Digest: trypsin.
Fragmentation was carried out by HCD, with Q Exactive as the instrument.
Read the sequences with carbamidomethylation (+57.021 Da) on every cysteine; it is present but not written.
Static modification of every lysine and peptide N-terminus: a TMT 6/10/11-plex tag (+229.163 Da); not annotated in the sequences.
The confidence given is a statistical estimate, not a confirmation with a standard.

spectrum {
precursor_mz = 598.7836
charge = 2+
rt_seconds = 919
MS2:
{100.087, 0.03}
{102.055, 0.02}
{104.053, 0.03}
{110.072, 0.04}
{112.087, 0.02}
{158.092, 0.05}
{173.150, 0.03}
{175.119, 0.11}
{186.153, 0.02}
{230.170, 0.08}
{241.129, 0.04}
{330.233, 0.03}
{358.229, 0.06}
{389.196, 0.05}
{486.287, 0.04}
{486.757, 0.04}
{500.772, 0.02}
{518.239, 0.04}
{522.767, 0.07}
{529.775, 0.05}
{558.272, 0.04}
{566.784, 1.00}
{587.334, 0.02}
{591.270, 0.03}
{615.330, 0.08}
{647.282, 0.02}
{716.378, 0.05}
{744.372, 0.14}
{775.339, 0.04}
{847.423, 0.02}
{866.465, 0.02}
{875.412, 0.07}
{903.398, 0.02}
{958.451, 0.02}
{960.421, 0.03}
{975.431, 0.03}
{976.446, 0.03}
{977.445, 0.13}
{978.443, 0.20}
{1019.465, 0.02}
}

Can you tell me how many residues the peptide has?
Number of residues: 7.

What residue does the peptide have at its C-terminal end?
Arginine, written R.

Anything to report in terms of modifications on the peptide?
Yes, report oxidation on M6.

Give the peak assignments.
  175.119 y1+ +R
  358.229 b1+ +Q
  486.287 b2+ +Q
  615.330 b3+ +E
  744.372 b4+ +E
  875.412 b5+ +M
  158.092 y1-NH3+
  389.196 y3-CH4SO+
  518.239 y4-CH4SO+
  647.282 y5-CH4SO+
  775.339 y6-CH4SO+
  958.451 b6-CH4SO+
  330.233 a1+
  587.334 a3+
  716.378 a4+
  847.423 a5+
  566.784 prec-CH4SO++
  102.055 Imm-E
  104.053 Imm-M
  112.087 Imm-R-NH3
  230.170 tag ion

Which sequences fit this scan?
QQEEMM(+15.99)R (0.95); or QQEEM(+15.99)MR (0.05)
Localization is not certain.

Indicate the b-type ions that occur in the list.
b1, b2, b3, b4 and b5.

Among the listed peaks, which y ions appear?
y1.